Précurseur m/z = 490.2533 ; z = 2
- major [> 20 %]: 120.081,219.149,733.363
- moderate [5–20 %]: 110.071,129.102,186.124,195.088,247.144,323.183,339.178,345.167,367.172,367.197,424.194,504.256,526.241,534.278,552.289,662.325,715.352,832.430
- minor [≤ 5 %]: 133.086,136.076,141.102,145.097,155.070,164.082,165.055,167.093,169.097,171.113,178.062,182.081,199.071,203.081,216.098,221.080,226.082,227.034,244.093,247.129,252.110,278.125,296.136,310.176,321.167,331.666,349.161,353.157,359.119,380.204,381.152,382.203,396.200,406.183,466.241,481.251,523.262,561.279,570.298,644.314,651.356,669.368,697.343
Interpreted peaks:
| m/z | ion |
|---|---|
| 182.08 | y1 |
| 310.18 | y2 |
| 367.20 | y3 |
| 504.26 | y4 |
| 561.28 | y5 |
| 662.33 | y6 |
| 331.67 | y6^2+ |
| 733.36 | y7 |
| 832.43 | y8 |
| 247.14 | b2 |
| 644.31 | y6-H2O |
| 715.35 | y7-H2O |
| 219.15 | a2 |
| 481.25 | p-H2O^2+ |
| 167.09 | GH-CO internal |
| 171.11 | VA internal |
| 186.12 | GK internal |
| 195.09 | GH internal |
| 252.11 | GHG internal |
| 278.13 | TGH-H2O internal |
| 296.14 | TGH internal |
| 323.18 | HGK internal |
| 353.16 | TGHG internal |
| 367.17 | ATGH internal |
| 380.20 | GHGK internal |
| 110.07 | imm H |
| 120.08 | imm F |
| 136.08 | imm Y |
Possible peptides:
1) FVATGHGKY: high
Mods: none
Calculated mass: 978.4923 Da
Precursor error: -0.3 ppm
Explained intensity: 75%
Bond coverage: 8 of 8
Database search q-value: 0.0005
From protein: Lymphocyte-specific protein 1 (LSP1, P33241)
Precursor neutral mass: 978.492 Da
Stretches of unproven order: none

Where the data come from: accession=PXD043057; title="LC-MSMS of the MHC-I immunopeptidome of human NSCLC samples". Organism of origin: Homo sapiens. Frozen tumor tissue homogenized in CHAPS lysis buffer; MHC I complexes immunoprecipitated with W6/32 antibody beads, acid-eluted, peptides desalted on C18 stage tips; label-free nanoLC-MS/MS (C18, positive mode) on Q Exactive HF or Orbitrap Exploris 480. The peptides were analyzed without enzymatic digestion.